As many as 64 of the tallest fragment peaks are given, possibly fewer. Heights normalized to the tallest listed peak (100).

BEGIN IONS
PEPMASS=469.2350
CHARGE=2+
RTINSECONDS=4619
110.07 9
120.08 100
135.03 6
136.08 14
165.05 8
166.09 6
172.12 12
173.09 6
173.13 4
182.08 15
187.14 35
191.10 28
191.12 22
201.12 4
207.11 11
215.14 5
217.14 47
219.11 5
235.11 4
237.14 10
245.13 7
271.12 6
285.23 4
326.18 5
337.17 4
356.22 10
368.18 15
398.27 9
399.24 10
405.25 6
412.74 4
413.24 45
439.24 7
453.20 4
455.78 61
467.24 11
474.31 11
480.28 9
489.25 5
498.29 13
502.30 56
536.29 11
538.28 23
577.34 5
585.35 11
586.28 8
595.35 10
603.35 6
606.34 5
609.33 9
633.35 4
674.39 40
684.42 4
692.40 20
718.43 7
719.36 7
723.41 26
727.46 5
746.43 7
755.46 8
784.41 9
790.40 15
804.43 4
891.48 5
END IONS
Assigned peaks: 182.08 = y1 +Y | 489.25 = y4 +HVA | 719.36 = y6 +MV | 790.40 = y7 +A | 219.11 = b2 +FA | 586.28 = b5 +MVH | 235.11 = y2-18 | 191.12 = a2 | 368.18 = internal MVH | 467.24 = internal MVHV | 110.07 = imm. H | 120.08 = imm. F | 136.08 = imm. Y
First choice: FAMVHVAY
Certainty: confident
Elemental formula: C45H64N10O10S
Monoisotopic mass: 936.4528 Da
Error: +2.9 ppm
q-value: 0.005
Protein: Metalloreductase STEAP2 (STEAP2, Q8NFT2)
Organism: Homo sapiens
Observed mass: 936.455 Da
Further peaks fit a co-eluting peptide: MLPPPPLTA, 2+, precursor 468.77. Ions: 191.10 = y2 | 245.13 = b2 | 439.24 = b4 | 498.29 = y5 | 536.29 = b5 | 595.35 = y6 | 633.35 = b6 | 692.40 = y7 | 746.43 = b7

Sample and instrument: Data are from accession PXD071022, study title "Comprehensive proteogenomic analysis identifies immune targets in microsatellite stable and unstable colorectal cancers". The biological source of the sample is Homo sapiens. Recorded for this sample: material: primary tumor tissue (colon); clinical group: colorectal adenocarcinoma; extract: HLA class I peptides (W6/32 immunoprecipitation). Digestion protocol: none (no protease). Instrument = Orbitrap Ascend.